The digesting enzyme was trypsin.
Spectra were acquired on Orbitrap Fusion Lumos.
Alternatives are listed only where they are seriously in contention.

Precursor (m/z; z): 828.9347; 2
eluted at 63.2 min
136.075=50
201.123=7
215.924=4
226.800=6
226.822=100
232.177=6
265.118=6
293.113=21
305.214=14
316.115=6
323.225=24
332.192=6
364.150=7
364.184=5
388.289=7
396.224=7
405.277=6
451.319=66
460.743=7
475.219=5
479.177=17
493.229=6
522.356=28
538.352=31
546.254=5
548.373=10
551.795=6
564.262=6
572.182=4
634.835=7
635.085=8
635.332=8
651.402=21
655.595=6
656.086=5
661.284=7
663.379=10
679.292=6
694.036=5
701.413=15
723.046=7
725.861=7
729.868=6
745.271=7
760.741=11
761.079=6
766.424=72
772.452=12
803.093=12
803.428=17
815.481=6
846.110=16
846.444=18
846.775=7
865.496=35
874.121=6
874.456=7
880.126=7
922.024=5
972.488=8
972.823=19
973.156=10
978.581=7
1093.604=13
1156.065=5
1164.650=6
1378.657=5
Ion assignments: 451.319 -> y1, 522.356 -> y2, 651.402 -> y3, 766.424 -> y4, 865.496 -> y5, 978.581 -> y6, 1093.604 -> y7, 1164.650 -> y8, 201.123 -> b2, 364.184 -> b3, 493.229 -> b4, 564.262 -> b5, 679.292 -> b6, 475.219 -> b4-18, 546.254 -> b5-18, 661.284 -> b6-18, 316.115 -> EAD internal, 364.150 -> YEA internal, 479.177 -> YEAD internal, 136.075 -> immonium Y, 305.214 -> cleaved tag
Assignment: SLYEADLVDEAK[TMTpro]
Match probability: 0.99
PTMs: a TMTpro tag on K12
Chemical formula: C67[13C]7H118N14[15N]2O26
Theoretical neutral mass: 1655.8579 Da
Cleavages seen: 10 of 11
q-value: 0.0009
Observed mass: 1655.855 Da